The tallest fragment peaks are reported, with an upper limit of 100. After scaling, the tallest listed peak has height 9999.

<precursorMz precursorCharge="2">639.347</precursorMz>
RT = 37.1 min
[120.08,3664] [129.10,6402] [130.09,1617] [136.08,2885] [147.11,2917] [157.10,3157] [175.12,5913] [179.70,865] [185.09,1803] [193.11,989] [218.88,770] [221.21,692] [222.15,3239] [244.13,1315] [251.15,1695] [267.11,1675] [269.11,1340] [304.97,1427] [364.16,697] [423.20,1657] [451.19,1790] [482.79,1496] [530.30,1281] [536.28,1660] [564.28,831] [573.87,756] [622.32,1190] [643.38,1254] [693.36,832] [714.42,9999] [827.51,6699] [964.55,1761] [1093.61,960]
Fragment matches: 714.42 [y6]; 827.51 [y7]; 175.12 [y1]; 157.10 [a2]; 185.09 [b2]; 451.19 [b4]; 964.55 [y8]; 251.15 [internal HI]; 267.11 [internal EH]; 536.28 [a5]; 423.20 [a4]; 482.79 [y8²⁺]; 530.30 [y4]; 643.38 [y5]; 1093.61 [y9]; 564.28 [b5]; 364.16 [internal PEH]
Sequence: SPEHIAILQNR (prob. 99%)
Modifications: none
Calculated mass: 1276.6888 Da
Backbone bonds with an ion: 7 of 10
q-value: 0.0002
Protein: LEK1 (Cenpf, Q155P7)
Protein positions: 827-837
Observed mass: 1276.679 Da
Order not fixed by the main ion series: S1-P2, L8-N10

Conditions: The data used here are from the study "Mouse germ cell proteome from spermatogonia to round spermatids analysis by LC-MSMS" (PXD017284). Species sampled: Mus musculus. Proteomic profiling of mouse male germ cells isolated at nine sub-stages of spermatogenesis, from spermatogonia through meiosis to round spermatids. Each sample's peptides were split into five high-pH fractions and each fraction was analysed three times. Sample conditions: material: male germ cells; fraction: fraction 3. Protease: trypsin. Precursors were fragmented using HCD; instrument: Q Exactive HF.